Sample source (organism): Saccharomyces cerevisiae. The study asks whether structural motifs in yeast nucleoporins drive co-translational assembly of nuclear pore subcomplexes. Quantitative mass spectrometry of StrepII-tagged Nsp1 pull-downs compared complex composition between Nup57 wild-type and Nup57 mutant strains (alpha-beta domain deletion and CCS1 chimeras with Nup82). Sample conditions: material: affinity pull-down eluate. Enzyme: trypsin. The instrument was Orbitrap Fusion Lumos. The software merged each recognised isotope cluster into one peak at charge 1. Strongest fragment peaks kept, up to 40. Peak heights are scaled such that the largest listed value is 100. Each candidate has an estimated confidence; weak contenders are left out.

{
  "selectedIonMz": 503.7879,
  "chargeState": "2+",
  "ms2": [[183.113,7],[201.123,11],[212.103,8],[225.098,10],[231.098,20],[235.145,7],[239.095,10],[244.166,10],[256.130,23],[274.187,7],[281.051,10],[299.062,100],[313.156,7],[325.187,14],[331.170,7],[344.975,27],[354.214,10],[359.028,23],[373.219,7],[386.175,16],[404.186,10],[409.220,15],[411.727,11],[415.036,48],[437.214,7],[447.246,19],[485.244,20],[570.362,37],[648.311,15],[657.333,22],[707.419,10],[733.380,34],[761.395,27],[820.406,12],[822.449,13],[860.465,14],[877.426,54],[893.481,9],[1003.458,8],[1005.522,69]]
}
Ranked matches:
1. IADHPNIVK, 99%
Mods: none
Formula: C45H75N13O13
Theoretical neutral mass: 1005.5607 Da
Precursor error: +0.5 ppm
Bond coverage: 7 of 8
Protein: Protein kinase MCK1 (MCK1, P21965)
Residues: 86-94
Taxon: Saccharomyces cerevisiae
Measured neutral mass: 1005.561 Da
Residues whose order the peaks leave open: P5-N6
Fragment assignments:
| m/z | ion |
|---|---|
| 570.362 | y5 |
| 707.419 | y6 |
| 354.214 | y6++ |
| 822.449 | y7 |
| 411.727 | y7++ |
| 893.481 | y8 |
| 447.246 | y8++ |
| 437.214 | b4 |
| 648.311 | b6 |
| 761.395 | b7 |
| 860.465 | b8 |
| 409.220 | a4 |
| 325.187 | internal PNI |